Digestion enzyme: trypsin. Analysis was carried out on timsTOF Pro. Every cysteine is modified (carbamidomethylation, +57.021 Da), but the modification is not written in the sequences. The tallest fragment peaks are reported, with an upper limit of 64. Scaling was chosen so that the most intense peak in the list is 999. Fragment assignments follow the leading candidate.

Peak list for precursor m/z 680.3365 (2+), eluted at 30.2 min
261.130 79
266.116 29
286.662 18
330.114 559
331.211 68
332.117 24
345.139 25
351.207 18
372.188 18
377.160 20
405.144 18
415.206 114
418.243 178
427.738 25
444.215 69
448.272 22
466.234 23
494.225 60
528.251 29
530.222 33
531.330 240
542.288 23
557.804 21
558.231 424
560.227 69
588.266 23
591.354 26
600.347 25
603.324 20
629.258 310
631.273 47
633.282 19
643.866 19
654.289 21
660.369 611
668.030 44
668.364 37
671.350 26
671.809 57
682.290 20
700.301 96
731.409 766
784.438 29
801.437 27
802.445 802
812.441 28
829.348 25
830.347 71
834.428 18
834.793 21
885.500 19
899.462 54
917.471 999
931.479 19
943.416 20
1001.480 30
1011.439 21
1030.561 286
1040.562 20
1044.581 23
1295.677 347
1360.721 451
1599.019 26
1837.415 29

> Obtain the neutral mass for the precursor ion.
The expression (m/z − 1.00728) × 2 evaluates to 1358.658 Da.

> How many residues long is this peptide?
The peptide has 13 residues.

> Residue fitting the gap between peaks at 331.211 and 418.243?
Measured gap 87.032 versus residue mass 87.032: a match to serine (S).

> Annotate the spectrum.
331.21 y3 +GVR; 418.24 y4 +S; 531.33 y5 +I; 660.37 y6 +E; 731.41 y7 +A; 802.45 y8 +A; 917.47 y9 +D; 1030.56 y10 +L; 330.11 b3 +[Gln->pyro-Glu]-QAM[Oxidation]; 558.23 b5 +LD; 629.26 b6 +A; 700.30 b7 +A; 829.35 b8 +E; 784.44 y8-H2O; 899.46 y9-H2O; 266.12 b3-CH4SO; 494.23 b5-CH4SO; 682.29 b7-H2O; 1011.44 b10-H2O; 261.13 internal-M[Oxidation]L

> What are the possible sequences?
* [Gln->pyro-Glu]-QAM[Oxidation]LDAAEISGVR 99%

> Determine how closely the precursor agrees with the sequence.
Taking 680.3323 as the calculated m/z, the error equals +6.2 ppm.

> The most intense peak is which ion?
m/z 917.471, ion y9, the last 9 residues (DAAEISGVR), charge 1+.

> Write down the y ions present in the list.
y3, y4, y5, y6, y7, y8, y9 and y10.

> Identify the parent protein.
Uncharacterized protein (L914_20157, W2M7S7), residues 217 to 229; number of other genes with the same peptide: 4.